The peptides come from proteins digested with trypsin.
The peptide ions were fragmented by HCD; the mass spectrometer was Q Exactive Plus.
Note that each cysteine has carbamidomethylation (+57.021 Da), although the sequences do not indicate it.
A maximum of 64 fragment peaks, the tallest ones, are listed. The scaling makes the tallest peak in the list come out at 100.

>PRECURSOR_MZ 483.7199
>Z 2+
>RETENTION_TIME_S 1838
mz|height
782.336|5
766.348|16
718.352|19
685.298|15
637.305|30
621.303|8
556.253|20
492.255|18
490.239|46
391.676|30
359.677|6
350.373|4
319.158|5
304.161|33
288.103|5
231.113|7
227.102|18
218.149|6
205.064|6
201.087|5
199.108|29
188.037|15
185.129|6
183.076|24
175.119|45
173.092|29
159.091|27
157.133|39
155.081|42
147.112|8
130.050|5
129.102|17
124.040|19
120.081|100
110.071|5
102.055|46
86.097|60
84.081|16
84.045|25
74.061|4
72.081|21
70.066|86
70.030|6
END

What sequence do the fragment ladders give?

The neutral mass of the precursor (m/z 483.7199, 2+) is 965.425 Da.

y series, C-terminal end first, starting from the mass of water plus a proton (19.018):
y1 175.119: +156.101 = R
y2 304.161: +129.042 = E
y3 490.239: +186.078 = W
y4 637.305: +147.066 = F
y5 766.348: +129.043 = E
Whole peptide (MH+) minus the last y ion: 200.08 = maybe A + E; order not shown

These steps get as far as [200.08 Da]EFWER, leaving the gaps open.

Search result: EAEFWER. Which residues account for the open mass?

EA weighs 200.080, for the gap of 200.08.
The peptide's calculated mass is 965.424 Da.

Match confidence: almost certain
Annotated peaks:
84.05: Imm-E-H2O
102.06: a1+
120.08: Imm-F
159.09: Imm-W
173.09: a2+
175.12: y1+
183.08: b2-H2O+
201.09: b2+
304.16: y2+
319.16: y4++
490.24: y3+
637.31: y4+
766.35: y5+